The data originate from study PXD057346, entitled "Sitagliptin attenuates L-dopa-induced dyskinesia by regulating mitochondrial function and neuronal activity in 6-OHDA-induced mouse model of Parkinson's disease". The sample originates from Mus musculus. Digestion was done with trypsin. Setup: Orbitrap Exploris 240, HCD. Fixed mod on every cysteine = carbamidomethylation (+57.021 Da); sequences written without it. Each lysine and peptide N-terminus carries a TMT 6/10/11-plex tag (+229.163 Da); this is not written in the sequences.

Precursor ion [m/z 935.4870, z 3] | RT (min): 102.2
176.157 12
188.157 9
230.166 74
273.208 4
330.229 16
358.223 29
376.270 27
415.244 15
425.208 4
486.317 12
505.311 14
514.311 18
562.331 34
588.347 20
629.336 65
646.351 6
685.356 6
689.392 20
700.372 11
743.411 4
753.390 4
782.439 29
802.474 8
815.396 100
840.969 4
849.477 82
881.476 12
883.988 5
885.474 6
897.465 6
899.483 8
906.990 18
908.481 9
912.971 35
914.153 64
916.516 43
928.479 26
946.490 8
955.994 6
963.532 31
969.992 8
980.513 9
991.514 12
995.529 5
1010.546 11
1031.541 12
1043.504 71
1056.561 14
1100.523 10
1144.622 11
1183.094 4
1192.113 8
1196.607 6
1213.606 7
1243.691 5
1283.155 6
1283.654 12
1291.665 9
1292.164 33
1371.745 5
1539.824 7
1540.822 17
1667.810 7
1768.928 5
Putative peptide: QGVDADIN(deam)GLRQVLDNLTM(ox)EK
Certainty: 0.99
Modifications: deamidation on N8 and oxidation on M19 | Calculated monoisotopic mass: 2803.4792 Da | Bond coverage: 16 of 20 | Protein: Keratin, type I cytoskeletal 9 (KRT9, P35527) | Residues: 251-271 | Taxon: Homo sapiens | Order taken from the database: Q12-D15, T18-M19
Peak identities: tag ion = 230.166 | a1 = 330.229 | b1 = 358.223 | y1 = 376.270 | b2 = 415.244 | a3 = 486.317 | y2 = 505.311 | b3 = 514.311 | y3-64 = 588.347 | b4 = 629.336 | b11^2 = 685.356 | y4-64 = 689.392 | b5 = 700.372 | y4 = 753.390 | y5-64 = 802.474 | b6 = 815.396 | y13-64^2 = 849.477 | y13^2 = 881.476 | b15^2 = 912.971 | precursor-64^3 = 914.153 | y6-64 = 916.516 | b7 = 928.479 | y15-64^2 = 963.532 | b16^2 = 969.992 | y6 = 980.513 | y15^2 = 995.529 | y7-64 = 1031.541 | b8 = 1043.504 | b9 = 1100.523 | y8-64 = 1144.622 | b10 = 1213.606 | y9-64 = 1243.691 | y10-64 = 1371.745